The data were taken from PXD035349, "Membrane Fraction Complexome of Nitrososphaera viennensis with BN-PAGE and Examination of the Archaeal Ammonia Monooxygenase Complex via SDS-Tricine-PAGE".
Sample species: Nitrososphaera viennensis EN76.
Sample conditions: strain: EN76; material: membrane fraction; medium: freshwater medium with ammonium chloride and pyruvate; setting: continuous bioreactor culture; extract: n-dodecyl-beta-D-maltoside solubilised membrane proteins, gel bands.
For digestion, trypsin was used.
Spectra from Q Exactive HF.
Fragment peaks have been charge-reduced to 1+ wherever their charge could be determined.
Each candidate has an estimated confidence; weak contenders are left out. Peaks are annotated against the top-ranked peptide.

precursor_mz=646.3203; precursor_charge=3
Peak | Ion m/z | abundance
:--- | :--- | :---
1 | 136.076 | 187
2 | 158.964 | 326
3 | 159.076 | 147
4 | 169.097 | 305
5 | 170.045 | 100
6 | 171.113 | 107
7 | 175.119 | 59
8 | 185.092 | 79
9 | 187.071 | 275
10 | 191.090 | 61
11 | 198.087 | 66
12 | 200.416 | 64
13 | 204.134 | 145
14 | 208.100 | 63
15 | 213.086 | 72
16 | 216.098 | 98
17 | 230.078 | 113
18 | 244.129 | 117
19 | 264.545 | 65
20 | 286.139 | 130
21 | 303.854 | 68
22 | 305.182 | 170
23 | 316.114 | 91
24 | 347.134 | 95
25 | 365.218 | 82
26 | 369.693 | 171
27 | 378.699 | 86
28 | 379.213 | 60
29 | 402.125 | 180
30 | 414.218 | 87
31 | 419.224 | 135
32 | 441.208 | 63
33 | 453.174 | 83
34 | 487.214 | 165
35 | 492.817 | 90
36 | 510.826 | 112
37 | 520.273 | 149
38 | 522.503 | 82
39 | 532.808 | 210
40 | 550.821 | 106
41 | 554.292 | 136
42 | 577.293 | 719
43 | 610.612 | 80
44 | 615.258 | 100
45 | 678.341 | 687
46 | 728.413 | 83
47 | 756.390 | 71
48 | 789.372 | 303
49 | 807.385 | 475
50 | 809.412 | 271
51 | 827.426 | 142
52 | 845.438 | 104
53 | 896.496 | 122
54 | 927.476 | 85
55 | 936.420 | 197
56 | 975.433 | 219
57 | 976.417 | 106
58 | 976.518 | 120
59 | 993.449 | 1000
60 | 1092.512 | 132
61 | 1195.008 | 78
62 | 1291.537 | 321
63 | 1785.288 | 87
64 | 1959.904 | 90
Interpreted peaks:
internal-TG 159.076
internal-AV 171.113
internal-GE 187.071
internal-NT-H2O 198.087
y2 204.134
internal-NT 216.098
b3 244.129
internal-VGE 286.139
y3 305.182
internal-GEE 316.114
y4 419.224
b5-H2O 441.208
y5 520.273
b6-H2O 554.292
y6 577.293
y7 678.341
b8-H2O 756.390
y8-H2O 789.372
y8 807.385
b9-H2O 827.426
b9 845.438
b10-NH3 927.476
y9 936.420
y10-H2O 975.433
y10-NH3 976.417
y10 993.449
y11 1092.512
Best hit: SGVNTLTTAVGEETGTNTGK, 0.99
Elemental formula: C78H133N23O34
Calculated monoisotopic mass: 1935.9385 Da
Share of listed intensity explained: 57%
Bond coverage: 11 of 19
Source protein: Uncharacterized protein (NVIE_016740, A0A060HS03)
Protein positions: 882-901
Residues whose order the peaks leave open: S1-V3, N4-A9, G19-K20